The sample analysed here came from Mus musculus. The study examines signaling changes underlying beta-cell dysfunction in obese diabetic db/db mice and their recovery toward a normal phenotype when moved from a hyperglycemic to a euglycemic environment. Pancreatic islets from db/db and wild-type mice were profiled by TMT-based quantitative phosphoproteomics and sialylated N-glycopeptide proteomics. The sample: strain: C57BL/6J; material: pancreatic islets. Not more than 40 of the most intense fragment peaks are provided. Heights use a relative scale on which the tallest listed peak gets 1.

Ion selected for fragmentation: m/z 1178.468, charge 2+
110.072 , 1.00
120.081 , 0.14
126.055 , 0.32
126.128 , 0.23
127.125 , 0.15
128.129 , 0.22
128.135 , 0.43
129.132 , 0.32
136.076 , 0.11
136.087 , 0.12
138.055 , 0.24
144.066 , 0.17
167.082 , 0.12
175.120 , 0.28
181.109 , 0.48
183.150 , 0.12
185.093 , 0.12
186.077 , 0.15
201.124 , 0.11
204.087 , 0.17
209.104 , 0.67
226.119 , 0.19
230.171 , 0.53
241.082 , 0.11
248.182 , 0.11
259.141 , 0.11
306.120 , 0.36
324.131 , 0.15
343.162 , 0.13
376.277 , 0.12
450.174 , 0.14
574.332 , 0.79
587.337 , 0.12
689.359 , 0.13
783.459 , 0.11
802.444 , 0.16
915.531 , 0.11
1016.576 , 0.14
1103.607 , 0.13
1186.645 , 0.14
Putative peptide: HADGS[+79.9663]FS[+79.9663]DEM[+15.9949]STILDNLATR
P(correct): 0.90
Next best: none found
Modifications: phosphorylation on S5, phosphorylation on S7 and oxidation on M10
Chemical formula: C90H144N26O42P2S
Protein match: Pro-glucagon (Gcg, P55095)
Measured neutral mass: 2354.921 Da
Residues the ladder does not order: H1-A2, G4-M10, N16-T19
Marked peaks:
110.072 , 1.00 [H immonium]
120.081 , 0.14 [F immonium]
126.055 , 0.32 [?]
126.128 , 0.23 [?]
127.125 , 0.15 [?]
128.129 , 0.22 [?]
128.135 , 0.43 [?]
129.132 , 0.32 [?]
136.076 , 0.11 [?]
136.087 , 0.12 [?]
138.055 , 0.24 [?]
144.066 , 0.17 [?]
167.082 , 0.12 [?]
175.120 , 0.28 [y_1]
181.109 , 0.48 [a_2]
183.150 , 0.12 [?]
185.093 , 0.12 [?]
186.077 , 0.15 [?]
201.124 , 0.11 [?]
204.087 , 0.17 [?]
209.104 , 0.67 [b_2]
226.119 , 0.19 [?]
230.171 , 0.53 [?]
241.082 , 0.11 [?]
248.182 , 0.11 [?]
259.141 , 0.11 [y_2-NH3]
306.120 , 0.36 [b_3-H2O]
324.131 , 0.15 [b_3]
343.162 , 0.13 [int. LDN]
376.277 , 0.12 [?]
450.174 , 0.14 [b_5-H3PO4]
574.332 , 0.79 [y_5]
587.337 , 0.12 [?]
689.359 , 0.13 [y_6]
783.459 , 0.11 [?]
802.444 , 0.16 [y_7]
915.531 , 0.11 [y_8]
1016.576 , 0.14 [y_9]
1103.607 , 0.13 [y_10]
1186.645 , 0.14 [y_11-CH4SO]